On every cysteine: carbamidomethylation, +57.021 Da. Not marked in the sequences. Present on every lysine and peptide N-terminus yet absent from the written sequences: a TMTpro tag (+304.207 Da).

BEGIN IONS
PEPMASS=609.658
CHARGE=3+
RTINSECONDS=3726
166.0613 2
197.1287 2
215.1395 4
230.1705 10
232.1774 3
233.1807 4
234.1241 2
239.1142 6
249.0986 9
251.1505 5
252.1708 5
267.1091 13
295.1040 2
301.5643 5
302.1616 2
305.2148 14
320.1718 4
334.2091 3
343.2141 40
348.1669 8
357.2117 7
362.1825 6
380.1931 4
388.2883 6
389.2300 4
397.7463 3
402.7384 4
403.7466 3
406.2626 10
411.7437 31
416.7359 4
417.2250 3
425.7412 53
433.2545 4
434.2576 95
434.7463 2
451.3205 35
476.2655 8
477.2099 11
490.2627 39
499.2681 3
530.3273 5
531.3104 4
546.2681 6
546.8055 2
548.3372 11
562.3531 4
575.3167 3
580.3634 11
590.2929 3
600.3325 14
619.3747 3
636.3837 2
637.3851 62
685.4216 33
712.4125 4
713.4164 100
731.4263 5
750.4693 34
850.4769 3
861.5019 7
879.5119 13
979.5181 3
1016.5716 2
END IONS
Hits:
1. EPS(ph)LHEIGEK (near certain, 99%)
Modified residues: phosphorylation on S3; Molecular formula: C65[13C]14H130N15[15N]4O27P; Calculated mass: 1825.9472 Da; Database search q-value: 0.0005; Protein match: Fibroblast growth factor 12 (Fgf12, P61329); Residues: 210-219; Taxon: Mus musculus; Observed mass: 1825.952 Da; Stretches of unproven order: S3-L4
Fragment assignments: 239.1142 is internal HE-CO, 249.0986 is internal HE-H2O, 251.1505 is internal LH, 267.1091 is internal HE, 305.2148 is whole tag, 362.1825 is internal LHE-H2O, 380.1931 is internal LHE, 406.2626 is a1+, 425.7412 is b5-H3PO4++, 434.2576 is b1+, 451.3205 is y1+, 490.2627 is b6-H3PO4++, 531.3104 is b2+, 546.8055 is b7-H3PO4++, 562.3531 is y2-H2O+, 575.3167 is b8-H3PO4++, 580.3634 is y2+, 600.3325 is b3-H3PO4+, 619.3747 is y3-H2O+, 637.3851 is y3+, 713.4164 is b4-H3PO4+, 750.4693 is y4+, 850.4769 is b5-H3PO4+, 861.5019 is y5-H2O+, 879.5119 is y5+, 979.5181 is b6-H3PO4+, 1016.5716 is y6+

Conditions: Sample species: Mus musculus. The sample: material: brain. Peptides were generated by digestion with trypsin. Fragment spectra were generated by HCD and measured on Q Exactive HF.